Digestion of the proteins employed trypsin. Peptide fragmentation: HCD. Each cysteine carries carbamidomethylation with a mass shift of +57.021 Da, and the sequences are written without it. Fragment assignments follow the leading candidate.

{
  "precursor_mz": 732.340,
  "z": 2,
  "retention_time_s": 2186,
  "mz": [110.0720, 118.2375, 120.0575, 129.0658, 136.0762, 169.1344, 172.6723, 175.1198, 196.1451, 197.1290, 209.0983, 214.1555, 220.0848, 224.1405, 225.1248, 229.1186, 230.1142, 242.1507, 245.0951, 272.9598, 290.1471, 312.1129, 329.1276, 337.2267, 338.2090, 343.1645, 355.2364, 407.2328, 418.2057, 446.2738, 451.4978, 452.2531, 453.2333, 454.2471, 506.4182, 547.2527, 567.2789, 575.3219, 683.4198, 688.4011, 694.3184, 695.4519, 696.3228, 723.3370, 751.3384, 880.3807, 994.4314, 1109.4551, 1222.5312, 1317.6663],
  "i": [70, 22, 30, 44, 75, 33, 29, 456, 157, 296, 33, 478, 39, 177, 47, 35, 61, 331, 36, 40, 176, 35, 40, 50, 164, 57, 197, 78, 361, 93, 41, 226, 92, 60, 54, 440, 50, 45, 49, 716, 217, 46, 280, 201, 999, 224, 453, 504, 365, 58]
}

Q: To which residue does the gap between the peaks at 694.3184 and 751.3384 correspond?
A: Subtraction gives 57.0200, which matches the residue mass of glycine (G) (57.0215).

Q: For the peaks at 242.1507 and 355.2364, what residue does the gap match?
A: The residue matching the gap of 113.0857 is leucine or isoleucine (L/I), residue mass 113.0841.

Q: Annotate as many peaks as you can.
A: 175.12 (y1), 290.15 (y2), 418.21 (y3), 547.25 (y4), 694.32 (y5), 751.34 (y6), 880.38 (y7), 994.43 (y8), 1109.46 (y9), 1222.53 (y10), 242.15 (b2), 355.24 (b3), 224.14 (b2-H2O), 225.12 (b2-NH3), 337.23 (b3-H2O), 338.21 (b3-NH3), 452.25 (b4-H2O), 453.23 (b4-NH3), 567.28 (b5-NH3), 696.32 (b6-NH3), 214.16 (a2), 723.34 (p-H2O^2), 229.12 (int. LD), 343.16 (int. LDN)

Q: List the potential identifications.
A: QLLDNEGFEQDR
Match confidence: very likely, 90%

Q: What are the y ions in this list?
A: y1, y2, y3, y4, y5, y6, y7, y8, y9 and y10.